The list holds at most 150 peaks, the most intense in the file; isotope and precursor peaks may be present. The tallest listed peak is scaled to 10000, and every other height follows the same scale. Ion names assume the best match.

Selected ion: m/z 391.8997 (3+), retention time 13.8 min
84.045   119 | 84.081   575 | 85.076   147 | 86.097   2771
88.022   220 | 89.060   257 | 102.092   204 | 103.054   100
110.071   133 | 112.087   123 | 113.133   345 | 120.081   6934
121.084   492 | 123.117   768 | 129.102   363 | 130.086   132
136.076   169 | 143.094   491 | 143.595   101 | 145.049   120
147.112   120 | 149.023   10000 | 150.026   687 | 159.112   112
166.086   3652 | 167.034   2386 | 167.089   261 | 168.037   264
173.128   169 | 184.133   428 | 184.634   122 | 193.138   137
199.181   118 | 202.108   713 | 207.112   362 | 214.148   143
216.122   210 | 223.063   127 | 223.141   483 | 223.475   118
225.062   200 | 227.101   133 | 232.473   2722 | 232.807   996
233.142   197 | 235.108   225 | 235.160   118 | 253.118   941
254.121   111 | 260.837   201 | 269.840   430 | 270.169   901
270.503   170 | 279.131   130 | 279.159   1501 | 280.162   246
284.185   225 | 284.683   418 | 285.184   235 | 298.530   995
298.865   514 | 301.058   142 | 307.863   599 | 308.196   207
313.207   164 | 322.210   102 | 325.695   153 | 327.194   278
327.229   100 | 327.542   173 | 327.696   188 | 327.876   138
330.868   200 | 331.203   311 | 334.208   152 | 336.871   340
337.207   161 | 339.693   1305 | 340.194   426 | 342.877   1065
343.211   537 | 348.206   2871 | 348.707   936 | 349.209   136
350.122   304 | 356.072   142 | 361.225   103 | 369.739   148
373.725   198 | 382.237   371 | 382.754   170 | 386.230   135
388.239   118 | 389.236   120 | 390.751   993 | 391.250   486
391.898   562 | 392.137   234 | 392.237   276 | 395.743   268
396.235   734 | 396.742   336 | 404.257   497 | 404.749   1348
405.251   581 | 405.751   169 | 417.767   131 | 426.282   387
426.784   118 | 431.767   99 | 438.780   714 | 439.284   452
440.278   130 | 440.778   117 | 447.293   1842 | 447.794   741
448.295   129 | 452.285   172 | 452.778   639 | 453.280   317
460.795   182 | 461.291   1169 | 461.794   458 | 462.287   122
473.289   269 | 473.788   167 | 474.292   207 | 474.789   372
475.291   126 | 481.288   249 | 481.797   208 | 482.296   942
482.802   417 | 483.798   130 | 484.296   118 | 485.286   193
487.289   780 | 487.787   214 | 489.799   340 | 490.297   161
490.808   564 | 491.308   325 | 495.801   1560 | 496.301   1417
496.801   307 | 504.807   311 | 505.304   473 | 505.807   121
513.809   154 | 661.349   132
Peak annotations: [(166.086, "y1 +F"), (253.118, "y2 +S"), (313.207, "b2 +RR"), (235.160, "b3^2+ +R"), (348.206, "b5^2+ +PE"), (404.749, "b6^2+ +I"), (461.291, "b7^2+ +L"), (504.807, "b8^2+ +S"), (235.108, "y2-18"), (452.285, "b3-17"), (339.693, "b5-17^2+"), (395.743, "b6-18^2+"), (396.235, "b6-17^2+"), (452.778, "b7-17^2+"), (495.801, "b8-18^2+"), (391.898, "p^3+"), (84.045, "imm. E-18"), (86.097, "imm. L/I"), (112.087, "imm. R-17"), (120.081, "imm. F"), (121.084, "imm. F iso1"), (167.089, "y1 iso1"), (254.121, "y2 iso1"), (340.194, "b5-17^2+ iso1"), (348.707, "b5^2+ iso1"), (349.209, "b5^2+ iso2"), (405.251, "b6^2+ iso1"), (405.751, "b6^2+ iso2"), (453.280, "b7-17^2+ iso1"), (461.794, "b7^2+ iso1"), (496.301, "b8-18^2+ iso1"), (496.801, "b8-18^2+ iso2")]
ID: RRRPEILSF
ID confidence: 99%
Mods: none
Precursor mass error: -0.5 ppm
Matched intensity: 38%
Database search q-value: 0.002
Protein match: Integrator complex subunit 1 (INTS1, Q8N201)
Protein positions: 2075-2083
Neutral mass: 1172.677 Da

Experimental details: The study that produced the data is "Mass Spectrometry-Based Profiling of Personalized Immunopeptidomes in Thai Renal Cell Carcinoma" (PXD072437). The sample is from Homo sapiens. Tissue pulverised and lysed; HLA class I complexes immunopurified with W6/32 antibody on Protein G; peptides eluted in 10% acetic acid; offline RP-HPLC into 11 pooled fractions; nano LC-MS/MS on Q Exactive, label-free. Sample conditions: material: kidney tumour tissue; clinical group: renal cell carcinoma; extract: HLA class I immunopeptides (W6/32 immunoprecipitation); fraction: 5. The samples were not digested with a protease. Measurements were performed with Q Exactive HF as the instrument.